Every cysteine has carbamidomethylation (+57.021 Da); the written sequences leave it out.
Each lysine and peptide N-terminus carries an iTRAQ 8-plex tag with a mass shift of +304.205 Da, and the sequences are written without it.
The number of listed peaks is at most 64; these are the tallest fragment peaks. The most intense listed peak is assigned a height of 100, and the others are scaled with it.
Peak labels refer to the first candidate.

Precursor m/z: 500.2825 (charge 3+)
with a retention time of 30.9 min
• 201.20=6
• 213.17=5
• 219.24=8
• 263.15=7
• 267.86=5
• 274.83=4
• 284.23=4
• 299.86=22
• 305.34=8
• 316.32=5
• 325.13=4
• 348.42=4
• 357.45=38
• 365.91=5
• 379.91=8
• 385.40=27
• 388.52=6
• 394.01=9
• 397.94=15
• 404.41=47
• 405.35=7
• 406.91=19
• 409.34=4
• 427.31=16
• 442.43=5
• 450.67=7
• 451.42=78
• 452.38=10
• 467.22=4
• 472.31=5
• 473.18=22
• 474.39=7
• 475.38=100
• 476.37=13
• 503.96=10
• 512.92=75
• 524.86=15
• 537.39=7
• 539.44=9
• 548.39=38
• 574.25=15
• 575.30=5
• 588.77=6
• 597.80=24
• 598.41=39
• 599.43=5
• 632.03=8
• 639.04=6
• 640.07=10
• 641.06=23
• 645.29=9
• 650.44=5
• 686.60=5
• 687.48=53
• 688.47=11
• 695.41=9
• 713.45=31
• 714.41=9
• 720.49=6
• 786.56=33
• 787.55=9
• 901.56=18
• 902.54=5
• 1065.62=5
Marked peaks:
451.42	y1+
598.41	y2+
299.86	y2++
713.45	y3+
357.45	y3++
406.91	y4++
512.92	y6++
548.39	y7++
404.41	b1+
475.38	b2+
687.48	b4+
786.56	b5+
394.01	b5++
901.56	b6+
524.86	b7++
695.41	y3-H2O+
397.94	y4-H2O++
503.96	y6-H2O++
539.44	y7-H2O++
442.43	b6-H2O++
405.35	b1+ 13C
452.38	y1+ 13C
476.37	b2+ 13C
599.43	y2+ 13C
688.47	b4+ 13C
714.41	y3+ 13C
787.55	b5+ 13C
902.54	b6+ 13C
Interpretation: VAPDVDM[+15.9949]K
Estimated probability: 0.99
Molecular formula: C51[13C]14H111N15[15N]2O20S
Calculated monoisotopic mass: 1497.8322 Da
Error: -4.4 ppm
Matched intensity: 71%
Backbone bonds with an ion: 6 of 7
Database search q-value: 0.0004
Residues whose order the peaks leave open: P3-D4

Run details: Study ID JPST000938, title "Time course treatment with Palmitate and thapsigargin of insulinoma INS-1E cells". The sample was prepared from Rattus rattus. Sample details: material: INS-1E insulinoma cells; strain: INS-1E. Proteins were cut into peptides with trypsin. Which instrument and fragmentation? LTQ Orbitrap Velos and CID. Expect fragment mass errors of up to 0.5 m/z.